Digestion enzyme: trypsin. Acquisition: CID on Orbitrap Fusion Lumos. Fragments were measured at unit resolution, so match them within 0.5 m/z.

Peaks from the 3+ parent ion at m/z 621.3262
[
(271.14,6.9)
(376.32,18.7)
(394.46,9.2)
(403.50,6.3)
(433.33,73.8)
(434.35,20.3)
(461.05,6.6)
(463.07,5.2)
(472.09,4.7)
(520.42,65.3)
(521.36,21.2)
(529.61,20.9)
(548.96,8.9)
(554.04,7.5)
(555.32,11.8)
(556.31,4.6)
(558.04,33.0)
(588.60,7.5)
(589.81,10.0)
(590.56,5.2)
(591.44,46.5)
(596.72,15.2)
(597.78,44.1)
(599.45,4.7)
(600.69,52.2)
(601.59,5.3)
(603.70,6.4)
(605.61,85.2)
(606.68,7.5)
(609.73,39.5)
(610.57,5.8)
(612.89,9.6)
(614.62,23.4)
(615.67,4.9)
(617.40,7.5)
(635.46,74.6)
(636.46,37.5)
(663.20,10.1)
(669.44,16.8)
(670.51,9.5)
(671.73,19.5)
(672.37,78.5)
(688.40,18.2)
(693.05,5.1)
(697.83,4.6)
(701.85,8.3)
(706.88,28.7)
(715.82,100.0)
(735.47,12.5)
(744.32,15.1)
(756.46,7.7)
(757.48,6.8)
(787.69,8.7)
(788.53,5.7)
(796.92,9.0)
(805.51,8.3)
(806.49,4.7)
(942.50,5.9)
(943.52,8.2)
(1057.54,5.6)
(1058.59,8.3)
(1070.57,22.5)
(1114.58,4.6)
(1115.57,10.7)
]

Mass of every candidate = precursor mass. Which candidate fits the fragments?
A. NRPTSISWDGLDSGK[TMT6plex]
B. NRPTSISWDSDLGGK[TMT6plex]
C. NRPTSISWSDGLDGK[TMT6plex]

A. Matched b and y ions per candidate: 24 for A, 19 for B and 15 for C.

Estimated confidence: 0.99
Assignments: 715.82: b13^2, 605.61: b11-H2O^2, 635.46: y4, 433.33: y2, 520.42: y3, 597.78: y9^2, 636.46: y4 13C, 558.04: b10^2, 614.62: b11^2, 521.36: y3 13C, 529.61: b9^2, 434.35: y2 13C, 671.73: b12^2, 376.32: y1, 688.40: y11-H2O^2, 669.44: b6, 744.32: b14^2, 670.51: b6 13C, 548.96: b10-H2O^2, 805.51: y6, 756.46: b7, 554.04: y8^2, 617.40: y4-H2O, 271.14: b2, 461.05: y7^2, 403.50: y6^2, 942.50: b8, 1057.54: b9, 472.09: b8^2, 806.49: y6 13C, 1114.58: b10